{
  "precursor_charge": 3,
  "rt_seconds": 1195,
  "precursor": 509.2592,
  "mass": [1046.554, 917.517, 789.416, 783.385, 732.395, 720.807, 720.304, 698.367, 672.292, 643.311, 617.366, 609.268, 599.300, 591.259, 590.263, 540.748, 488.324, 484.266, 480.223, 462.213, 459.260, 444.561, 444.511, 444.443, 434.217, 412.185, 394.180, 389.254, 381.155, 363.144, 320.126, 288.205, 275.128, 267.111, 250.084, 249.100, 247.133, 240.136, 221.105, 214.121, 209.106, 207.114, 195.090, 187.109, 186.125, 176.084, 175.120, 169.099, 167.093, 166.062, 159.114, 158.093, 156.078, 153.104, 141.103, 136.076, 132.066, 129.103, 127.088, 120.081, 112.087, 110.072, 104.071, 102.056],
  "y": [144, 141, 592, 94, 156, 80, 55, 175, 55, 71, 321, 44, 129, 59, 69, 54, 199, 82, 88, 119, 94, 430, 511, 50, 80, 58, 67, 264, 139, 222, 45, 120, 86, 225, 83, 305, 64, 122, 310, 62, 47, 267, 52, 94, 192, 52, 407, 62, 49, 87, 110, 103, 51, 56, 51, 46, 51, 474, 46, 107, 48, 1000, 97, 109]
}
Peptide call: EHNVEKGDEVTIR, 0.99
PTMs: none | Elemental formula: C63H104N20O24 | Error: +1.7 ppm | Share of listed intensity explained: 53% | Species: Haloferax volcanii | Residues whose order the peaks leave open: E1-H2
Peak annotations:
m/z 102.056: a1
m/z 110.072: Imm-H
m/z 112.087: Imm-R-NH3
m/z 158.093: y1-NH3
m/z 175.120: y1
m/z 186.125: y3-H2O^2+
m/z 214.121: internal NV
m/z 249.100: b2-H2O
m/z 267.111: b2
m/z 288.205: y2
m/z 363.144: b3-H2O
m/z 381.155: b3
m/z 389.254: y3
m/z 459.260: y8^2+
m/z 462.213: b4-H2O
m/z 480.223: b4
m/z 488.324: y4
m/z 591.259: b5-H2O
m/z 609.268: b5
m/z 617.366: y5
m/z 732.395: y6
m/z 789.416: y7
m/z 917.517: y8
m/z 1046.554: y9

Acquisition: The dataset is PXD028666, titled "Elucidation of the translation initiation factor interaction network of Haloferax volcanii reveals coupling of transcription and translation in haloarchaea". The sample derives from Haloferax volcanii. Conditions of this sample: material: cytoplasmic extract, nickel affinity eluate; extract: His6-tag co-affinity isolation, tryptic digest. Cleavage enzyme: trypsin. These are HCD spectra acquired on LTQ Orbitrap Velos.